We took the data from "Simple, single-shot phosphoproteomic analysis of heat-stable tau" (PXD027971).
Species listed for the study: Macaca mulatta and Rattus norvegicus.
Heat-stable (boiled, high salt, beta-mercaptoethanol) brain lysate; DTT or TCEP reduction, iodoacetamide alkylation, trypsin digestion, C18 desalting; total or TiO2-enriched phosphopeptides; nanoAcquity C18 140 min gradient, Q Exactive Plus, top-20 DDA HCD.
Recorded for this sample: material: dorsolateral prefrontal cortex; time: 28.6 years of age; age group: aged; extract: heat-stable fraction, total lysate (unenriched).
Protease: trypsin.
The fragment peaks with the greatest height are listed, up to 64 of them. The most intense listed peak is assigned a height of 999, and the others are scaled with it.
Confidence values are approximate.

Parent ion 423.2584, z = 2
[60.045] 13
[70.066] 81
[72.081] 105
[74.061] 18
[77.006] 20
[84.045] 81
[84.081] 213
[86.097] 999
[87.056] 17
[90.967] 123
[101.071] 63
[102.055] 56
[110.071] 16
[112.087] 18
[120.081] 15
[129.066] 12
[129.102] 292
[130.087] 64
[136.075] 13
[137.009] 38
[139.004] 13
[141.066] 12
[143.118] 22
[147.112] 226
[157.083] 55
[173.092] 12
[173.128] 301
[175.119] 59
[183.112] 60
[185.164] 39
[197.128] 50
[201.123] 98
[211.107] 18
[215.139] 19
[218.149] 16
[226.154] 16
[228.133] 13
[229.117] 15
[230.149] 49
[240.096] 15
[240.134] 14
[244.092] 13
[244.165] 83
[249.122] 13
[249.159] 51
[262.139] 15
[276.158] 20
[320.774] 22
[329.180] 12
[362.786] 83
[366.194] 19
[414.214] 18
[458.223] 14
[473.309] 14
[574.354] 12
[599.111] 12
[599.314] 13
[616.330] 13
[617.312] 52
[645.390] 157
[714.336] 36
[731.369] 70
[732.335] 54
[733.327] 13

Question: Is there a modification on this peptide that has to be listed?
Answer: No.

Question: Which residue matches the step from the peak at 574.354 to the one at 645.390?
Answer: Observed difference: 71.036. Matching residue: alanine (A). Residue mass: 71.037.

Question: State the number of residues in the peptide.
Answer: The peptide is 8 residues long.

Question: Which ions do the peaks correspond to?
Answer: 70.066 [imm(P)]; 72.081 [imm(V)]; 74.061 [a1]; 84.081 [imm(K-NH3)]; 129.102 [y1-H2O]; 130.087 [y1-NH3]; 147.112 [y1]; 173.128 [a2]; 183.112 [b2-H2O]; 201.123 [b2]; 226.154 [y2-H2O]; 244.165 [y2]; 473.309 [y4]; 574.354 [y5]; 645.390 [y6]

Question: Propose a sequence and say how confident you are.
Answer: TVATTKPK
Confidence in the match: firm

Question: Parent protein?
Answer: Srp40 C-terminal domain-containing protein (EGK_20009, G7N101, Macaca mulatta), residues 472 to 479; it is shared, with other genes numbering 1.

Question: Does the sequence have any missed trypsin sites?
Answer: Missed sites: 0.